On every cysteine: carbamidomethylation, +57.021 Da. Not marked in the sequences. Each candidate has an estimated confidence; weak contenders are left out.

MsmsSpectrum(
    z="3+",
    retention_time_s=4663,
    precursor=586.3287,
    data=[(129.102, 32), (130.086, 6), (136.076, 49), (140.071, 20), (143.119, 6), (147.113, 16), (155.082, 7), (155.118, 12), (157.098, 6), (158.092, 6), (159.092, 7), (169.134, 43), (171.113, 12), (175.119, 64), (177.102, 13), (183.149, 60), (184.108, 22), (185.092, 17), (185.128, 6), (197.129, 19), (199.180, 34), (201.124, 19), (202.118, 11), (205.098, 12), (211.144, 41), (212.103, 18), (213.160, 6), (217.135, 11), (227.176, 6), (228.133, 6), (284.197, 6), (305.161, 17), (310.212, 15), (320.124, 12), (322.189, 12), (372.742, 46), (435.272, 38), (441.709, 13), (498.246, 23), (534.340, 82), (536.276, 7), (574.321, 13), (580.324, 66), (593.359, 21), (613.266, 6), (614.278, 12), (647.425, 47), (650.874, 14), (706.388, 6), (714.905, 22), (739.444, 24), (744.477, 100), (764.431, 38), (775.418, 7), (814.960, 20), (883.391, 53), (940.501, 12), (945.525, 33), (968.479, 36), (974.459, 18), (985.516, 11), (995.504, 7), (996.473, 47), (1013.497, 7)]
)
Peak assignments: y1 +R 175.12; y2 +F 322.19; y3 +L 435.27; y4 +V 534.34; y5 +L 647.43; y6 +P 744.48; y6 2+ 372.74; y10 2+ 593.36; y11 2+ +D 650.87; y12 2+ +Q 714.91; y13 2+ +V 764.43; y14 2+ +T 814.96; b9 1013.50; y1-NH3 158.09; y2-NH3 305.16; y12-NH3 2+ 706.39; b2-H2O 212.10; b8-NH3 883.39; b8-H2O 2+ 441.71; b9-NH3 996.47; b9-H2O 2+ 498.25; a2 202.12; precursor-H2O 3+ 580.32; int(GL-CO) 143.12; int(GL) 171.11; int(LP-CO) 183.15; int(TV) 201.12; int(LP) 211.14; int(LV) 213.16; int(VQ) 228.13; int(PLV) 310.21
Possible peptides: {"QTVQDRDGLPLVLFR": "confident, 99%"}
Formula: C78H129N23O23
Calculated monoisotopic mass: 1755.9632 Da
Matched intensity: 63%
Backbone bonds with an ion: 11 of 14
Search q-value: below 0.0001
Protein: Peptide chain release factor 3 (prfC, Q1CZP6)
Protein's organism: Myxococcus xanthus
Neutral mass: 1755.964 Da
Stretches of unproven order: R6-L9

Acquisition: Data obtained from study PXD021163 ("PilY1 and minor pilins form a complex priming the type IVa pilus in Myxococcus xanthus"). Sample: Myxococcus xanthus DK 1622. The sample: strain: DK1622 derivative. Peptides were produced with trypsin as the protease. What were the spectra measured on? Q Exactive.